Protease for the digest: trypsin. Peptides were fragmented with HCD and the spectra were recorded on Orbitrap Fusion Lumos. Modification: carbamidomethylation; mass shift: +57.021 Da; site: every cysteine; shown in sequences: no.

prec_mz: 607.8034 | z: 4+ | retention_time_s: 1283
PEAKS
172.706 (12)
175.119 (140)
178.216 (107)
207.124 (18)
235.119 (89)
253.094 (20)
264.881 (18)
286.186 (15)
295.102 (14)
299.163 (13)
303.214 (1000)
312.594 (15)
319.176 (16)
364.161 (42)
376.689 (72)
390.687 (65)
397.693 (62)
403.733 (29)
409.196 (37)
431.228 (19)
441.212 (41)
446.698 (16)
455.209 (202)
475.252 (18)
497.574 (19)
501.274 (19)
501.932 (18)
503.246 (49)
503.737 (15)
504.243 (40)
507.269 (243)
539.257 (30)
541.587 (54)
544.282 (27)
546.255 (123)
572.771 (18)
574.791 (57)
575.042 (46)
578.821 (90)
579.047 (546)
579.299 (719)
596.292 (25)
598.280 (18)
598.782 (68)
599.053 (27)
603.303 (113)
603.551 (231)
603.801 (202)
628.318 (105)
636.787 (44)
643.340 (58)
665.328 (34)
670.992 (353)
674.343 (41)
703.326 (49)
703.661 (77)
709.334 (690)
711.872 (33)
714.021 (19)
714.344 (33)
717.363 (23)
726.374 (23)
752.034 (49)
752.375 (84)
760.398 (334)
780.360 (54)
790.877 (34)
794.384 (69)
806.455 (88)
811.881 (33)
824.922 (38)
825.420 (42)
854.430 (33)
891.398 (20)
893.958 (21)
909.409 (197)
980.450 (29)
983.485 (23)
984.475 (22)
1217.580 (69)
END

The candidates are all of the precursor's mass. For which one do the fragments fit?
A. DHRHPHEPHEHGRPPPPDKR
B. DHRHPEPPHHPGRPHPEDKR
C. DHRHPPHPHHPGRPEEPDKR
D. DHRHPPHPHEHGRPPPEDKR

The peptide is DHRHPHEPHEHGRPPPPDKR (A). How many b and y ions does each candidate match? 25 for A, 9 for B, 9 for C and 9 for D.

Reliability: very high, 99%
Peak identities: 175.12 is y1, 207.12 is internal HP-CO, 235.12 is internal HP, 253.09 is b2, 286.19 is y2-NH3, 303.21 is y2, 364.16 is internal PHE, 390.69 is b6++, 403.73 is y7++, 409.20 is b3, 431.23 is internal HRH, 446.70 is b7-NH3++, 455.21 is b7++, 503.74 is b8++, 504.24 is internal PPPPD, 507.27 is y13+++, 541.59 is b13+++, 546.26 is b4, 578.82 is y10++, 579.05 is y19++++, 579.30 is y19++++ iso1, 603.30 is prec-H2O++++, 603.55 is prec-NH3++++, 603.80 is prec-NH3++++ iso1, 628.32 is y16+++, 636.79 is b10++, 643.34 is y11++, 670.99 is b17+++, 709.33 is b18+++, 711.87 is y12++, 714.34 is internal PHEHGR, 752.03 is b19+++, 752.38 is a6, 760.40 is y13++, 780.36 is b6, 806.46 is y7, 811.88 is b13++, 824.92 is y14++, 825.42 is y14++ iso1, 891.40 is b7-H2O, 909.41 is b7